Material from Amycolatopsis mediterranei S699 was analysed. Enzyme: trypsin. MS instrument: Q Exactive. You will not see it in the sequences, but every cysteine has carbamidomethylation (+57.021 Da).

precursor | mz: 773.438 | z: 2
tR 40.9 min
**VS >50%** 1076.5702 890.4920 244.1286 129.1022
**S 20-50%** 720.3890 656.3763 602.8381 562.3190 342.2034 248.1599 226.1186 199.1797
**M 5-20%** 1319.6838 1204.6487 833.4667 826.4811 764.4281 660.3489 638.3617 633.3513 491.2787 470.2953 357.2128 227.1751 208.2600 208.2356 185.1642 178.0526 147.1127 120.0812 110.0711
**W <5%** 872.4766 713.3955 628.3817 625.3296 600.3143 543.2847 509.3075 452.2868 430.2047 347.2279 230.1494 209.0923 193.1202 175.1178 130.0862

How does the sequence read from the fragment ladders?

The uncharged mass of the precursor at m/z 773.438 (2+) is 1544.861 Da.

Take water plus a proton (19.018) as the start and read the y series from the C-terminus:
y1 147.1127: +128.0949 = K
y2 248.1599: +101.0472 = T
y3 347.2279: +99.0680 = V
y5 491.2787: +144.0508 = a gap that may be G + S (this step gives no order)
y6 562.3190: +71.0403 = A
y7 633.3513: +71.0323 = A
y8 720.3890: +87.0377 = S
y9 833.4667: +113.0777 = L/I
y10 890.4920: +57.0253 = G
y11 1076.5702: +186.0782 = W
y12 1204.6487: +128.0785 = K
y13 1319.6838: +115.0351 = D
From the final y ion to the whole peptide (MH+): 226.18 = a mass that would fit L/I + L/I

In the b series, reading runs from the N-terminus and begins at a proton (1.007):
b2 227.1751: +226.1678 = a mass that would fit L/I + L/I
b3 342.2034: +115.0283 = D
b4 470.2953: +128.0919 = K
b5 656.3763: +186.0810 = W
b6 713.3955: +57.0192 = G
b7 826.4811: +113.0856 = L/I

Result: {226.1678}DKWGLSAA{144.0508}VTK, incomplete where a mass is shown. Mass does not tell L from I, so L stands for either.

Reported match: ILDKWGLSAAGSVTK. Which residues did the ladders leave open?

IL weighs 226.168, for the gap of 226.1678.
GS weighs 144.053, for the gap of 144.0508.
Its calculated mass is 1544.856 Da, and the precursor gives 1544.861.

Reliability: 99%
Interpreted peaks:
- 147.1127: y1
- 248.1599: y2
- 347.2279: y3
- 491.2787: y5
- 562.3190: y6
- 633.3513: y7
- 720.3890: y8
- 833.4667: y9
- 890.4920: y10
- 1076.5702: y11
- 1204.6487: y12
- 602.8381: y12^2
- 1319.6838: y13
- 660.3489: y13^2
- 227.1751: b2
- 342.2034: b3
- 470.2953: b4
- 656.3763: b5
- 713.3955: b6
- 826.4811: b7
- 600.3143: b12^2
- 129.1022: y1-H2O
- 130.0862: y1-NH3
- 230.1494: y2-H2O
- 872.4766: y10-H2O
- 452.2868: b4-H2O
- 638.3617: b5-H2O
- 199.1797: a2
- 628.3817: a5
- 764.4281: precursor-H2O^2
- 244.1286: int DK
- 357.2128: int LDK
- 430.2047: int DKW